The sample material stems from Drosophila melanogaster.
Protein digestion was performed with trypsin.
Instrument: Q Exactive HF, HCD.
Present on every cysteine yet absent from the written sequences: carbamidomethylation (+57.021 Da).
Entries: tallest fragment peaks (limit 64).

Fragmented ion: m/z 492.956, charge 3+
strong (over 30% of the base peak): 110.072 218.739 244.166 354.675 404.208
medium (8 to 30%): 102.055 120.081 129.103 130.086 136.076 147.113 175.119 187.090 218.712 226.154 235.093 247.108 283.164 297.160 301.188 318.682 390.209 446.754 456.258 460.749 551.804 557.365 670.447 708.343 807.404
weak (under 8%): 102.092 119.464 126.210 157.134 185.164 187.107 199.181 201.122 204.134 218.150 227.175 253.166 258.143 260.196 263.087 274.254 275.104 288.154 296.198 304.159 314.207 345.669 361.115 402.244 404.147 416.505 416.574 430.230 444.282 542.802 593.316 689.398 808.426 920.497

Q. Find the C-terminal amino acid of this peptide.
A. The residue is lysine (K).

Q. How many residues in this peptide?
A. Residue count: 13.

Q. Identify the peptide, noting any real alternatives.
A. {"LRADHDVIISLPK": "99%"}

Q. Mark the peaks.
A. 354.675 b6²⁺ | 244.166 y2 | 404.208 b7²⁺ | 110.072 immonium H | 129.103 y1-H2O | 460.749 b8²⁺ | 147.113 y1 | 297.160 b5²⁺ | 708.343 b6 | 456.258 b4 | 226.154 y2-H2O | 807.404 b7 | 670.447 y6 | 557.365 y5 | 130.086 y1-NH3 | 551.804 b10-H2O²⁺ | 593.316 b5 | 444.282 y4 | 199.181 internal-II-CO | 201.122 internal-IS | 920.497 b8 | 345.669 b6-H2O²⁺ | 296.198 internal-IIS-H2O | 227.175 internal-II | 253.166 b2-NH3 | 314.207 internal-IIS | 288.154 b5-H2O²⁺

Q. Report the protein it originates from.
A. Dodeca-satellite-binding protein 1, isoform A (Dp1, Q7KN75), residues 1099 to 1111.

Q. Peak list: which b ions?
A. b4, b5, b6, b7 and b8.

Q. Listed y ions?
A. y1, y2, y4, y5 and y6.